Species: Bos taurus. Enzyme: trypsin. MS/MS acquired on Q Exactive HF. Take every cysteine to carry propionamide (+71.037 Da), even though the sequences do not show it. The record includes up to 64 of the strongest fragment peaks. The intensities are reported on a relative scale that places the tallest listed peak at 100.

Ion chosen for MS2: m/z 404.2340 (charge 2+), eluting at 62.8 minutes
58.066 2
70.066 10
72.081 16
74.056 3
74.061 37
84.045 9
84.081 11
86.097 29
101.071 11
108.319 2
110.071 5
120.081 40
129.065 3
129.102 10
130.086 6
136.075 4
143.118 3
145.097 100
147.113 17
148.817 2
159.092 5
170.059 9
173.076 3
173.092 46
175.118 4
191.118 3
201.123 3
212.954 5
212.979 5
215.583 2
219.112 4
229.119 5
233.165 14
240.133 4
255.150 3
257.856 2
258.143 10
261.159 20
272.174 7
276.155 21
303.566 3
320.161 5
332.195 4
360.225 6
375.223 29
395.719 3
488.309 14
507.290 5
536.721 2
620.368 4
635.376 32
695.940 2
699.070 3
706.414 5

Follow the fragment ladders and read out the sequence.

Converting the precursor at m/z 404.2340 (2+) to neutral mass gives 806.453 Da.

y fragments, read from the C-terminus, starting with one water and one proton (19.018):
y1 147.113: +128.095 = K
y2 276.155: +129.042 = E
y3 375.223: +99.068 = V
y4 488.309: +113.086 = L/I
y5 635.376: +147.067 = F
y6 706.414: +71.038 = A
Final y -> MH+: 101.05 = T

b ions read from the N-terminal end; the starting point is a proton (1.007):
b2 173.092: +172.085 = a gap that fits A + T (order open)
b3 320.161: +147.069 = F

Match = TAFIVEK, mass (calc.) = 806.454 Da. The masses do not tell L from I, so that choice is not read from the ladders.

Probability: 99%
Assigned peaks:
* 72.081 = imm. V
* 74.061 = a1
* 84.045 = imm. E-H2O
* 84.081 = imm. K-NH3
* 86.097 = imm. L/I
* 120.081 = imm. F
* 129.102 = y1-H2O
* 130.086 = y1-NH3
* 145.097 = a2
* 147.113 = y1
* 173.092 = b2
* 191.118 = AF-CO internal
* 201.123 = VE-CO internal
* 219.112 = AF internal
* 229.119 = VE internal
* 233.165 = FI-CO internal
* 258.143 = y2-H2O
* 261.159 = FI internal
* 276.155 = y2
* 320.161 = b3
* 332.195 = AFI internal
* 375.223 = y3
* 395.719 = parent-NH3 2+
* 488.309 = y4
* 635.376 = y5
* 706.414 = y6